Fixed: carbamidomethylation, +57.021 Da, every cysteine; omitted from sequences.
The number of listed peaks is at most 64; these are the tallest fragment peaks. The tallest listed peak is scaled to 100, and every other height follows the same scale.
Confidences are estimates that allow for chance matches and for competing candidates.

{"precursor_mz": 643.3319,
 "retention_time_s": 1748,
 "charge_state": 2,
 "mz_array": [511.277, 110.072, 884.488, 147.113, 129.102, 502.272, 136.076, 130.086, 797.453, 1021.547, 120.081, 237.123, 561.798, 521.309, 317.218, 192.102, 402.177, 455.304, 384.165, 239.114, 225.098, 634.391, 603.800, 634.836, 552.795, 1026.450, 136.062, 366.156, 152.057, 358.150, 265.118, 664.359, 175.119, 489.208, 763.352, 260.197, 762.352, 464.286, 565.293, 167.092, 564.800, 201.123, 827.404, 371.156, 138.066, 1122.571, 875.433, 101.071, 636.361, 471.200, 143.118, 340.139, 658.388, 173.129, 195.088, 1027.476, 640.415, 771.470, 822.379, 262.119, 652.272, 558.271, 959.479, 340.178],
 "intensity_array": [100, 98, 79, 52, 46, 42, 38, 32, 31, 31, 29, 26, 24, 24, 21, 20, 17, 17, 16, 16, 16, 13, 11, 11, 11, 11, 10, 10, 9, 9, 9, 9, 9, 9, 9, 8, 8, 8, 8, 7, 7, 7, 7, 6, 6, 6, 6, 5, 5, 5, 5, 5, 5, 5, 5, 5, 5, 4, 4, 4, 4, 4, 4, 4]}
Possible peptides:
  YTHSYLGFGLK, 0.99
Modifications: none
Elemental formula: C62H88N14O16
Intensity explained: 76%
Cleavages seen: 10 of 10
Source protein: Nucleoside diphosphate phosphatase ENTPD5 (ENTPD5, O75356)
Residues: 238-248
Ions assigned: immonium H at 110.072 | immonium F at 120.081 | y1-H2O+ at 129.102 | y1-NH3+ at 130.086 | immonium Y at 136.076 | y1+ at 147.113 | int(HS) at 225.098 | a2+ at 237.123 | int(TH) at 239.114 | y2+ at 260.197 | int(GFG) at 262.119 | b2+ at 265.118 | y3+ at 317.218 | b3-H2O+ at 384.165 | b3+ at 402.177 | y4+ at 464.286 | b4-H2O+ at 471.200 | b4+ at 489.208 | y9-H2O++ at 502.272 | y9++ at 511.277 | y5+ at 521.309 | y10-H2O++ at 552.795 | y10++ at 561.798 | y6+ at 634.391 | b5+ at 652.272 | y7+ at 797.453 | b7+ at 822.379 | y8+ at 884.488 | y9+ at 1021.547

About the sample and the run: Origin (species): Homo sapiens. Fragmentation method: HCD.